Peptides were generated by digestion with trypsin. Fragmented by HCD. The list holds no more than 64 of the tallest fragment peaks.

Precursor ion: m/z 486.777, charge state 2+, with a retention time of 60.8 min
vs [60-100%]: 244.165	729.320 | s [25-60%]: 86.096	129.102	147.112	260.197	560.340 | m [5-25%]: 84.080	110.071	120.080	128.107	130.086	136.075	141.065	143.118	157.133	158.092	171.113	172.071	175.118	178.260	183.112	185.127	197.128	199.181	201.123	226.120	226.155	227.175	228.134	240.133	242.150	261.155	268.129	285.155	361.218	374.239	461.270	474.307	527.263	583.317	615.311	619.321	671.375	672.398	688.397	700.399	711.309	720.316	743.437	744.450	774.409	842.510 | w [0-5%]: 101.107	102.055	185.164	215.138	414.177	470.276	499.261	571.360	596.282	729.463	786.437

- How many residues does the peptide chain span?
  The peptide has 9 residues.

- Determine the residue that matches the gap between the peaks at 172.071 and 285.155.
  Gap of 113.084 observed, consistent with residue mass 113.084 for leucine or isoleucine (L/I).

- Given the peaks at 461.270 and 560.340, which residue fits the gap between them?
  They sit 99.070 apart, and that matches valine (V) (residue mass 99.068).

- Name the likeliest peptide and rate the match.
  #1 GNLQVSNIK (confidence 99%)

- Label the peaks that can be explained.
  84.080: immonium K-17; 86.096: immonium L/I; 101.107: immonium K; 129.102: y1-18; 130.086: y1-17; 147.112: y1; 172.071: b2; 260.197: y2; 268.129: b3-17; 285.155: b3; 374.239: y3; 461.270: y4; 560.340: y5; 671.375: y6-17; 688.397: y6

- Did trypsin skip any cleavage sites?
  No.